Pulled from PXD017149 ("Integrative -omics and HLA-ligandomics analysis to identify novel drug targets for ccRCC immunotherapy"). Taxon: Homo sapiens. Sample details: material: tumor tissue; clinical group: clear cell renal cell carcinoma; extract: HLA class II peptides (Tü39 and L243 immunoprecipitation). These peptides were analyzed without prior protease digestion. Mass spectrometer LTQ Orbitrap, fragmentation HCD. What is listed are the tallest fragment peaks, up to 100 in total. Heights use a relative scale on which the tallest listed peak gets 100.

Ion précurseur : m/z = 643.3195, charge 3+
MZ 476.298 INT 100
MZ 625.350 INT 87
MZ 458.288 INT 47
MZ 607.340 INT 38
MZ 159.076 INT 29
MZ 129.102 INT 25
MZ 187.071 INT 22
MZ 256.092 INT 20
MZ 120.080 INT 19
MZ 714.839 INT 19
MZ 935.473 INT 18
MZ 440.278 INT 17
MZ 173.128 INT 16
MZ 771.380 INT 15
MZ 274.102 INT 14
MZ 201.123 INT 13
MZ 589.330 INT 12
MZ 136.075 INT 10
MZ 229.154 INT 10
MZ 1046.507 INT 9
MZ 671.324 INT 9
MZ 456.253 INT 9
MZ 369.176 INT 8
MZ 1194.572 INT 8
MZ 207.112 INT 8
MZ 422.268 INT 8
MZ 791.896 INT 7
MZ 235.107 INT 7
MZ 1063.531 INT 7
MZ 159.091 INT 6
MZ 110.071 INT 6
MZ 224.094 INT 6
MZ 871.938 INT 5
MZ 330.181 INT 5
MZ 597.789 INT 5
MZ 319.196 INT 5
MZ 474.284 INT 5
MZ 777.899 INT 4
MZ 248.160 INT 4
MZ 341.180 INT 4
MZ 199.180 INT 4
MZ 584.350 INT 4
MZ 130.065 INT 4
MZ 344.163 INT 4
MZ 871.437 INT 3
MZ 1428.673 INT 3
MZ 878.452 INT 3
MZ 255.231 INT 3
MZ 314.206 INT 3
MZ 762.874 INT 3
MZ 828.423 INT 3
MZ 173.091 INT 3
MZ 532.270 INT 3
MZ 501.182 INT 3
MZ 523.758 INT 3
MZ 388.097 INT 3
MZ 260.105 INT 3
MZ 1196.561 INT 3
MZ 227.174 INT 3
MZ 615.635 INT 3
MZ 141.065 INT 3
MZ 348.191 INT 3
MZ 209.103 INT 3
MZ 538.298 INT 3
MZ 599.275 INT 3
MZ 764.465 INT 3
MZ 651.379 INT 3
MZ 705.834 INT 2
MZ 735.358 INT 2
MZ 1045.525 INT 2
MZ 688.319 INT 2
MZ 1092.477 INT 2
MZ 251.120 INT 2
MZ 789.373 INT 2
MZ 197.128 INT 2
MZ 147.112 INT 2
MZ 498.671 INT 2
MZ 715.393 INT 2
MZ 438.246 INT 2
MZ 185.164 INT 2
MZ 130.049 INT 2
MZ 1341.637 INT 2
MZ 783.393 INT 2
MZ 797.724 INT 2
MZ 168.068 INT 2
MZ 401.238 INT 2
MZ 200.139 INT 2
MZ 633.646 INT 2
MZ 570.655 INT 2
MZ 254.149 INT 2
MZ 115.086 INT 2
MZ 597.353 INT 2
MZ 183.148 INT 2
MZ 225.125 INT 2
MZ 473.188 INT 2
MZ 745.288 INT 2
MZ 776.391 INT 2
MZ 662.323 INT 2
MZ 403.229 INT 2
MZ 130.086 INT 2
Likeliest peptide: DASLLSFMQGYMKHATK
How sure: high
Monoisotopic mass: 1926.9332 Da; Matched intensity: 39%; Backbone bonds with an ion: 15 of 16; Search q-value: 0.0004; Organism: Homo sapiens; Order not fixed by the main ion series: D1-A2
Annotated peaks: 110.071 -> immonium H, 120.080 -> immonium F, 129.102 -> y1-H2O, 130.086 -> y1-NH3, 136.075 -> immonium Y, 147.112 -> y1, 159.076 -> a2, 187.071 -> b2, 248.160 -> y2, 256.092 -> b3-H2O, 274.102 -> b3, 314.206 -> int(SLL), 319.196 -> y3, 330.181 -> int(LSF-H2O), 348.191 -> int(LSF), 369.176 -> b4-H2O, 401.238 -> int(SLLS), 438.246 -> y4-H2O, 456.253 -> y4, 523.758 -> y9-NH3++, 532.270 -> y9++, 584.350 -> y5, 597.789 -> y10++, 662.323 -> y11-H2O++, 671.324 -> y11++, 705.834 -> y12-H2O++, 714.839 -> y12++, 715.393 -> y6, 762.874 -> y13-NH3++, 771.380 -> y13++, 871.437 -> y15++, 871.938 -> y15++ M+1, 878.452 -> y7, 935.473 -> y8, 1045.525 -> y9-H2O, 1046.507 -> y9-NH3, 1063.531 -> y9, 1194.572 -> y10, 1341.637 -> y11, 1428.673 -> y12